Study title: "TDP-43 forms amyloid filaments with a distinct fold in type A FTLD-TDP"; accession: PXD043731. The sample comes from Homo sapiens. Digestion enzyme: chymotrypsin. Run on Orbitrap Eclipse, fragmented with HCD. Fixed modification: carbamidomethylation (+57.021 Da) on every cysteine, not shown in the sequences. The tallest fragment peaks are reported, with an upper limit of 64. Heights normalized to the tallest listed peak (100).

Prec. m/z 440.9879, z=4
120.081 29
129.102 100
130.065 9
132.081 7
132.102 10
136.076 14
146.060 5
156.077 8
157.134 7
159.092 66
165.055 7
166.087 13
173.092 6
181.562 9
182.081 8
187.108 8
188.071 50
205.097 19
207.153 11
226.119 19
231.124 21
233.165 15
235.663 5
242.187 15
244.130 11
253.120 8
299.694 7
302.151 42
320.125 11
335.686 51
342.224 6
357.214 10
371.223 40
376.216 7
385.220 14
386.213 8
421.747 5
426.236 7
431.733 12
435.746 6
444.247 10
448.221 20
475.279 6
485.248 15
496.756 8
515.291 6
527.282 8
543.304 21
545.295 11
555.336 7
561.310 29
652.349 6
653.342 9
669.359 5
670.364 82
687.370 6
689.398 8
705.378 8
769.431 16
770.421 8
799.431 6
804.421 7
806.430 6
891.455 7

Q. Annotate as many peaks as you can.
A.
205.097: y1
320.125: y2
448.221: y3
689.398: y5
804.421: y6
891.455: y7
496.756: y8++
342.224: b3
555.336: b6
670.364: b7
335.686: b7++
769.431: b8
385.220: b8++
435.746: b9++
652.349: b7-H2O
653.342: b7-NH3
376.216: b8-H2O++
357.214: int DKL
444.247: int SDKL
159.092: W immonium

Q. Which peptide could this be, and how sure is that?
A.
1. GKRVGGDVTSDKLKDW [99%]

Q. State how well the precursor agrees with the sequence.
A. Calculation gives m/z 440.9877, hence an error of +0.5 ppm.